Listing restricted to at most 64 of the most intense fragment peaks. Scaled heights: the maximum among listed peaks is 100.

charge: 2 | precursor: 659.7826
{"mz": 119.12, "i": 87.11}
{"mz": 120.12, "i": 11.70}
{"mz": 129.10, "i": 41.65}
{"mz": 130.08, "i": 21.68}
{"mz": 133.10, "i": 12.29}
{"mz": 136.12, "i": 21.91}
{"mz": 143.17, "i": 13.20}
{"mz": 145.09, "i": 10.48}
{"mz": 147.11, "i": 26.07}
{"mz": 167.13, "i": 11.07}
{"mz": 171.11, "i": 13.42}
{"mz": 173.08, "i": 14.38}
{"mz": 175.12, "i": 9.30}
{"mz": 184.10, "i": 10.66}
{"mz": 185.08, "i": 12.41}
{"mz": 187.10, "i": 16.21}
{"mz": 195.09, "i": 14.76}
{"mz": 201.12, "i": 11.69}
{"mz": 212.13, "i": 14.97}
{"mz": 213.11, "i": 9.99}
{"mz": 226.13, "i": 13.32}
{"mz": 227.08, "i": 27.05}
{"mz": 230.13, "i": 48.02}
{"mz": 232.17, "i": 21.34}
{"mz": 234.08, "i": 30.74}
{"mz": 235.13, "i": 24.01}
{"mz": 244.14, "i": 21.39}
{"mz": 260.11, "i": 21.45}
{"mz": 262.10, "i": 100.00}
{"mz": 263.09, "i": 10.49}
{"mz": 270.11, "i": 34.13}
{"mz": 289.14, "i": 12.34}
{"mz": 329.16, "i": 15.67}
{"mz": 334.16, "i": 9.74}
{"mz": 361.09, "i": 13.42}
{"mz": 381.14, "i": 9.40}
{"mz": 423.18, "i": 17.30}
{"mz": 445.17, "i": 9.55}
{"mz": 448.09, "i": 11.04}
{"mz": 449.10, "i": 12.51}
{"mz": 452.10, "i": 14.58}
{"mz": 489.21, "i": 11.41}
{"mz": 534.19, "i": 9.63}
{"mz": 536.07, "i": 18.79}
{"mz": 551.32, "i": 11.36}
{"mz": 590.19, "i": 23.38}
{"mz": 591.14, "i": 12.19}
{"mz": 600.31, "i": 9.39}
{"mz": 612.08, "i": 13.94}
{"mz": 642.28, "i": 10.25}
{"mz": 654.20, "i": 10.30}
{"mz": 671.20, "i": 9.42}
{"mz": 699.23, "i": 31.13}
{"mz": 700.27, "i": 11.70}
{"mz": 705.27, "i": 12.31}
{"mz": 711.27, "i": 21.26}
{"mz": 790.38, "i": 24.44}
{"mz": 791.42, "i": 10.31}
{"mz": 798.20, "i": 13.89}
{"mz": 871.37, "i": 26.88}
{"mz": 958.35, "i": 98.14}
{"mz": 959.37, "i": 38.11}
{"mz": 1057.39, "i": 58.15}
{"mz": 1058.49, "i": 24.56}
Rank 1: TC[Carbamidomethyl]VSC[Carbamidomethyl]C[Carbamidomethyl]QYIK
Est. probability: 0.99
Mass error: -0.7 ppm | Cleavages seen: 8 of 9 | Order taken from the database: T1-C2
Matched peaks: 147.11 [y1]; 260.11 [y2]; 423.18 [y3]; 551.32 [y4]; 711.27 [y5]; 871.37 [y6]; 958.35 [y7]; 1057.39 [y8]; 262.10 [b2]; 361.09 [b3]; 448.09 [b4]; 129.10 [y1-H2O]; 534.19 [y4-NH3]; 590.19 [b5-H2O]; 234.08 [a2]; 136.12 [imm(Y)]; 591.14 [b5-H2O isotope]; 959.37 [y7 isotope]; 1058.49 [y8 isotope]

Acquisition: The sample material stems from Plasmodium berghei anka. Recorded for this sample: strain: ANKA. Fragment m/z values are accurate only to about 0.5.